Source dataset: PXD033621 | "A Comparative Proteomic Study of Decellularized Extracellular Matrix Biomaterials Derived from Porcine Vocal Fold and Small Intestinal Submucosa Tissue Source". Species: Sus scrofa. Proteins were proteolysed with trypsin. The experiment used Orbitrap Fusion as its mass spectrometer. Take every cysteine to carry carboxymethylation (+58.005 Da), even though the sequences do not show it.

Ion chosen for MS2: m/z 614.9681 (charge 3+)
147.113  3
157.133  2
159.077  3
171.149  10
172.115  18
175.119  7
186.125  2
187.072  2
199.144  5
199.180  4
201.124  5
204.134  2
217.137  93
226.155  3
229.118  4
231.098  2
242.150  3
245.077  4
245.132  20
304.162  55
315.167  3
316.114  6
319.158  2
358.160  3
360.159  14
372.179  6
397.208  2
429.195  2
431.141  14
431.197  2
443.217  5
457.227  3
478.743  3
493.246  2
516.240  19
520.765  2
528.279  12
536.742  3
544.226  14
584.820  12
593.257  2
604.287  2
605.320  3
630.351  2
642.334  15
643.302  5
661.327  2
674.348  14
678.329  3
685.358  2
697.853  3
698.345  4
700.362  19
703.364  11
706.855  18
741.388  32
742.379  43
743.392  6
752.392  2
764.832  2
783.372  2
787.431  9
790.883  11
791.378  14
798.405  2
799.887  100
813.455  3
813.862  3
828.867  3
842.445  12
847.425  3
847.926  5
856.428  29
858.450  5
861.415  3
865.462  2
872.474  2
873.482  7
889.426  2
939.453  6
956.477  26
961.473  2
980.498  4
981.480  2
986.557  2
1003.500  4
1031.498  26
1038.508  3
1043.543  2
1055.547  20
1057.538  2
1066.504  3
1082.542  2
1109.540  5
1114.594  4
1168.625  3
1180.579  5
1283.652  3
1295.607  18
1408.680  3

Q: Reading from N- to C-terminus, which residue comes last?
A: Residue: arginine (R).

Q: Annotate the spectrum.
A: 175.12 is y1 +R | 304.16 is y2 +E | 516.24 is y4 +PD | 741.39 is y6 +PK | 842.45 is y7 +T | 956.48 is y8 +N | 478.74 is y8(2+) | 1055.55 is y9 +V | 528.28 is y9(2+) | 1168.63 is y10 +I | 584.82 is y10(2+) | 1283.65 is y11 +D | 642.33 is y11(2+) | 706.86 is y12(2+) +E | 742.38 is y13(2+) +A | 799.89 is y14(2+) +D | 856.43 is y15(2+) +L | 245.13 is b2 +ML | 360.16 is b3 +D | 431.20 is b4 +A | 939.45 is y8-17 | 697.85 is y12-18(2+) | 698.35 is y12-17(2+) | 790.88 is y14-18(2+) | 791.38 is y14-17(2+) | 847.43 is y15-18(2+) | 217.14 is a2 | 159.08 is internal-DA-28 | 187.07 is internal-DA | 201.12 is internal-LD-28 | 226.16 is internal-PK | 229.12 is internal-LD | 245.08 is internal-ED | 315.17 is internal-VNT | 316.11 is internal-DAE | 358.16 is internal-EDI | 429.20 is internal-LDAE | 431.14 is internal-DAED | 457.23 is internal-EDIV

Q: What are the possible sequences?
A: MLDAEDIVNTPKPDER
Reliability: almost certain, 99%

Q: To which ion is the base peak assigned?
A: The peak at m/z 799.887 is the ion y14(2+), which here means the last 14 residues (DAEDIVNTPKPDER), charge 2+.